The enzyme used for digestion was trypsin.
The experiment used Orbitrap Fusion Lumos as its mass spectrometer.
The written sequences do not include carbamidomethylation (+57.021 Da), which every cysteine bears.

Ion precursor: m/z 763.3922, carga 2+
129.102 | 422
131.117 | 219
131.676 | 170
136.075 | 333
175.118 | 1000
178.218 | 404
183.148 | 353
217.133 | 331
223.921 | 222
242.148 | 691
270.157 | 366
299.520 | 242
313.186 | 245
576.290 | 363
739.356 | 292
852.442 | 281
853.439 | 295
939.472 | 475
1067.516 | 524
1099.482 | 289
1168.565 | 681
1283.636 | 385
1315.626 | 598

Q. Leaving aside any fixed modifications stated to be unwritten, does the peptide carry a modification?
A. No, none.

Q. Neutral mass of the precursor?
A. Taking the proton mass 1.00728 off the m/z and then multiplying by 2 gives 1524.770 Da.

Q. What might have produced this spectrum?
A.
  LPFTQSIYTHYR (0.99)

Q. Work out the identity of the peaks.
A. {"imm. Y": 136.075, "y1": 175.118, "a2": 183.148, "y4": 576.290, "y5": 739.356, "y6": 852.442, "y6 isotope": 853.439, "y7": 939.472, "y8": 1067.516, "y9": 1168.565, "y10": 1315.626}

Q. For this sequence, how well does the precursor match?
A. theoretical_mz=763.3935; error=-1.7 ppm.

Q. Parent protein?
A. Trafficking protein particle complex subunit 14 (TRAPPC14, Q8WVR3), residues 348 to 359.